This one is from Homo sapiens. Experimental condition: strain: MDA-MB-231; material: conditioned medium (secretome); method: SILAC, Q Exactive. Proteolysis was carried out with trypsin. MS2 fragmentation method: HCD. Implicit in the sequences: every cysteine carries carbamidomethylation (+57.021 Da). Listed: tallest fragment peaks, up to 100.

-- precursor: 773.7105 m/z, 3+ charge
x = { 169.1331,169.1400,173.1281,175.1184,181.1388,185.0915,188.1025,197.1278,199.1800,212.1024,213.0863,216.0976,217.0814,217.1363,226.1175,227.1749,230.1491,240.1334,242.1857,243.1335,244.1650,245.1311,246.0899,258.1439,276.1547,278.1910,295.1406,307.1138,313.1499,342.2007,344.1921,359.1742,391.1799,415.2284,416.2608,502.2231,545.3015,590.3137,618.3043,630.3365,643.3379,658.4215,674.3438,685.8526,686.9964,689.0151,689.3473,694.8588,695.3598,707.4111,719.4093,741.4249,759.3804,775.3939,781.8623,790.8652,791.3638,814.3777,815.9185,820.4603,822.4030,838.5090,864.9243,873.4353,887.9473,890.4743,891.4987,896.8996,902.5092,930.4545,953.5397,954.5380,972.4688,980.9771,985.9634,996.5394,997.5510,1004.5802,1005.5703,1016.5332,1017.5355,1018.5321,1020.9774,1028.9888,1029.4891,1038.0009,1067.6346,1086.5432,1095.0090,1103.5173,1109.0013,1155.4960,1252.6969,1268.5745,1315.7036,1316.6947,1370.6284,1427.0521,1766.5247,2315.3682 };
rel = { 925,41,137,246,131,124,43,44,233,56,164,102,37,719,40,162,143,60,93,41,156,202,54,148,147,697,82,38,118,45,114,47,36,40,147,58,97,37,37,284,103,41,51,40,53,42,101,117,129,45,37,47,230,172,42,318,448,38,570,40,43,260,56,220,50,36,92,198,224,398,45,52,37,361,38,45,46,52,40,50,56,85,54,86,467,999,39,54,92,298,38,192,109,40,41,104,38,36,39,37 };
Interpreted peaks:
175.1184 y1
188.1025 NT-CO internal
216.0976 NT internal
217.0814 ES internal
217.1363 a2
243.1335 LE internal
245.1311 b2
246.0899 MN internal
359.1742 b3
416.2608 y3
502.2231 EESR internal
545.3015 y4
630.3365 y10++
674.3438 y5
685.8526 y11-H2O++
694.8588 y11++
695.3598 y11++ isotope
759.3804 y12++
775.3939 y6
815.9185 y13++
864.9243 y14-NH3++
873.4353 y14++
930.4545 y15++
972.4688 y16-NH3++
980.9771 y16++
1016.5332 y8
1017.5355 y8 isotope
1028.9888 y17-H2O++
1029.4891 y17-NH3++
1038.0009 y17++
1095.0090 y18-NH3++
1103.5173 y18++
Ranking:
1. LMNTNDLEESRQLTEEIQR | 99%
Mods: none
Elemental formula: C94H159N29O37S
Monoisotopic mass: 2318.1172 Da
Precursor mass error: -3.3 ppm
Matched intensity: 46%
From protein: Legumain (LGMN, Q99538)
Protein's organism: Homo sapiens
Observed mass: 2318.110 Da
Order not shown by the fragments: S10-R11, Q12-L13, I17-Q18